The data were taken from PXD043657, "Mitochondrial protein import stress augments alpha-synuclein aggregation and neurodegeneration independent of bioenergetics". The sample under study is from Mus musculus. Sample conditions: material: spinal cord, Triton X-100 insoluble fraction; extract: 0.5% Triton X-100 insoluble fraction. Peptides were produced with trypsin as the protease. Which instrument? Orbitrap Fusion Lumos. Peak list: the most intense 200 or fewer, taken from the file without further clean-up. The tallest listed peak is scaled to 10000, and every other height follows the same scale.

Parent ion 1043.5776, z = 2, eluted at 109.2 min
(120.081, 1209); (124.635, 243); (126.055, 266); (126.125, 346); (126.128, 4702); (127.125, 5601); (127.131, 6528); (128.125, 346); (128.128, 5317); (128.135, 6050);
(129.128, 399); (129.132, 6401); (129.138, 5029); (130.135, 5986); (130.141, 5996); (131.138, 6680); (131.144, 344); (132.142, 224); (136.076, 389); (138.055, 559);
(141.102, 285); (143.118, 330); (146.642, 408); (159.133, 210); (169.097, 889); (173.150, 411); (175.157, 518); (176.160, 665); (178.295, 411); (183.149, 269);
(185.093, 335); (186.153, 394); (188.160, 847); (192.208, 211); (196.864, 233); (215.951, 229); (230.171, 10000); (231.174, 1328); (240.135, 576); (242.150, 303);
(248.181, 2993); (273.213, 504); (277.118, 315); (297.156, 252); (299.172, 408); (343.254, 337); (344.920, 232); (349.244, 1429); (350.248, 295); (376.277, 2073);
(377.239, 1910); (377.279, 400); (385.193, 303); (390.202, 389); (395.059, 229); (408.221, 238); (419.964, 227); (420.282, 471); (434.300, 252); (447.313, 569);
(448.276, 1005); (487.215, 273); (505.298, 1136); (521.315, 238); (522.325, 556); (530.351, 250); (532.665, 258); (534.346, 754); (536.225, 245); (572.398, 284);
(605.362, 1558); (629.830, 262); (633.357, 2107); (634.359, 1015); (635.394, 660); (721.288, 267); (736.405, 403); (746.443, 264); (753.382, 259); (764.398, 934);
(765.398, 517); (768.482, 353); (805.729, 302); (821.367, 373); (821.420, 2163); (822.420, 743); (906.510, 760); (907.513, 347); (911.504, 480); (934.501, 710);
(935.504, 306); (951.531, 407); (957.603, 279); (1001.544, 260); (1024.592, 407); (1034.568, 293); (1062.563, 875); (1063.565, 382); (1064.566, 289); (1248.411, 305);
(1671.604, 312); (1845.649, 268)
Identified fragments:
m/z 376.28: y1+ +K[TMT6plex]
m/z 447.31: y2+ +A
m/z 534.35: y3+ +S
m/z 635.39: y4+ +T
m/z 911.50: y6+ +FE
m/z 1024.59: y7+ +L
m/z 377.24: b1+ +[TMT6plex]-F
m/z 448.28: b2+ +A
m/z 505.30: b3+ +G
m/z 633.36: b4+ +Q
m/z 764.40: b5+ +M
m/z 821.42: b6+ +G
m/z 934.50: b7+ +I
m/z 1062.56: b8+ +Q
m/z 349.24: a1+
m/z 420.28: a2+
m/z 605.36: a4+
m/z 736.41: a5+
m/z 906.51: a7+
m/z 1034.57: precursor-H2O++
m/z 299.17: internal-GIQ
m/z 390.20: internal-LFE
m/z 120.08: imm F
m/z 230.17: cleaved tag
m/z 126.13: tag reporter
m/z 126.13: tag reporter
m/z 127.13: tag reporter
m/z 127.13: tag reporter
m/z 128.13: tag reporter
m/z 128.13: tag reporter
m/z 128.14: tag reporter
m/z 129.13: tag reporter
m/z 129.13: tag reporter
m/z 129.14: tag reporter
m/z 130.14: tag reporter
m/z 130.14: tag reporter
m/z 131.14: tag reporter
m/z 131.14: tag reporter
m/z 132.14: tag reporter M+1
m/z 231.17: cleaved tag M+1
m/z 350.25: a1+ M+1
m/z 377.28: y1+ M+1
m/z 634.36: b4+ M+1
m/z 765.40: b5+ M+1
m/z 822.42: b6+ M+1
m/z 907.51: a7+ M+1
m/z 935.50: b7+ M+1
m/z 1063.57: b8+ M+1
m/z 1064.57: b8+ M+2
Best match: [TMT6plex]-FAGQMGIQLFETSAK[TMT6plex] (secure)
Modified residues: a TMT 6/10/11-plex tag on the N-terminus and a TMT 6/10/11-plex tag on K15
Elemental formula: C89[13C]8H154N20[15N]2O26S
Theoretical neutral mass: 2085.1334 Da
Explained intensity: 82%
From protein: Ras-related protein Rab-35 (Rab35, Q6PHN9)
Stretches of unproven order: F10-E11